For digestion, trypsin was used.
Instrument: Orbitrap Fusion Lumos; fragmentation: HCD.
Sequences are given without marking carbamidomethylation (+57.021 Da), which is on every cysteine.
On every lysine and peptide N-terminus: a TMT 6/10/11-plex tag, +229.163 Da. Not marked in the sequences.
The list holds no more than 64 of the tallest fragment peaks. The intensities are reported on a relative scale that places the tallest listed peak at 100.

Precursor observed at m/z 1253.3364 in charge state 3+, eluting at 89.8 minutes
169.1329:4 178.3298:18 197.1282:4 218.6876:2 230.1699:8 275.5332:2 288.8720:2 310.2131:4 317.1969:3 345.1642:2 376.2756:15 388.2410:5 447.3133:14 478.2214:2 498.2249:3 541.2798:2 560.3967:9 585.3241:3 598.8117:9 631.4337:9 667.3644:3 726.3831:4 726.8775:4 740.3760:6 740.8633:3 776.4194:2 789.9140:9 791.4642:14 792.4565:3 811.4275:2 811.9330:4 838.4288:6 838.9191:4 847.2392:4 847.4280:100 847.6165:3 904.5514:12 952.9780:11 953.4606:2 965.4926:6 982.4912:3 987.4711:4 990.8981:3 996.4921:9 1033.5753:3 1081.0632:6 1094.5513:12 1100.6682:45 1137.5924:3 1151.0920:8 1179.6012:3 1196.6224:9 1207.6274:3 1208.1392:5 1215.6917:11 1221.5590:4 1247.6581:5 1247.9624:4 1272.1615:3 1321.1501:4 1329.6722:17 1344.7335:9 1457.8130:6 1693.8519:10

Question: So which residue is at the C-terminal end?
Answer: K, lysine.

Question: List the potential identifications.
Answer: SALGSHREEPWVDPNSPVLLEDPVLCALAK (confidence 0.99)

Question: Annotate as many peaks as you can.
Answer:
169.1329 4 internal-PV-CO
178.3298 18 none
197.1282 4 internal-PV
218.6876 2 none
230.1699 8 whole tag
275.5332 2 none
288.8720 2 none
310.2131 4 internal-PVL
317.1969 3 b1
345.1642 2 none
376.2756 15 y1
388.2410 5 b2
447.3133 14 y2
478.2214 2 none
498.2249 3 none
541.2798 2 internal-PVLCA
560.3967 9 y3
585.3241 3 none
598.8117 9 b9 2+
631.4337 9 y4
667.3644 3 internal-PVLLED
726.3831 4 none
726.8775 4 none
740.3760 6 b11 2+
740.8633 3 none
776.4194 2 none
789.9140 9 b12 2+
791.4642 14 y5
792.4565 3 none
811.4275 2 none
811.9330 4 none
838.4288 6 b13-H2O 2+
838.9191 4 b13-NH3 2+
847.2392 4 none
847.4280 100 b13 2+
847.6165 3 none
904.5514 12 y6
952.9780 11 b15 2+
953.4606 2 none
965.4926 6 none
982.4912 3 none
987.4711 4 none
990.8981 3 none
996.4921 9 b16 2+
1033.5753 3 none
1081.0632 6 none
1094.5513 12 b18 2+
1100.6682 45 y8
1137.5924 3 none
1151.0920 8 b19 2+
1179.6012 3 b9-NH3
1196.6224 9 b9
1207.6274 3 b20 2+
1208.1392 5 b20 2+ isotope
1215.6917 11 y9
1221.5590 4 none
1247.6581 5 precursor-NH3 3+
1247.9624 4 none
1272.1615 3 b21 2+
1321.1501 4 b22-NH3 2+
1329.6722 17 b22 2+
1344.7335 9 y10
1457.8130 6 y11
1693.8519 10 b13

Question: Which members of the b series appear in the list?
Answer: b1, b2, b9, b11, b12, b13, b15, b16, b18, b19, b20, b21 and b22.

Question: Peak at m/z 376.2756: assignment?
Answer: The peak at m/z 376.2756 belongs to y1, i.e. the last residue (K), charge 1+.

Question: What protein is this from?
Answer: Aldo-keto reductase family 1 member C1 (AKR1C1, Q04828), residues 217 to 246 (other genes whose proteins hold it: 1).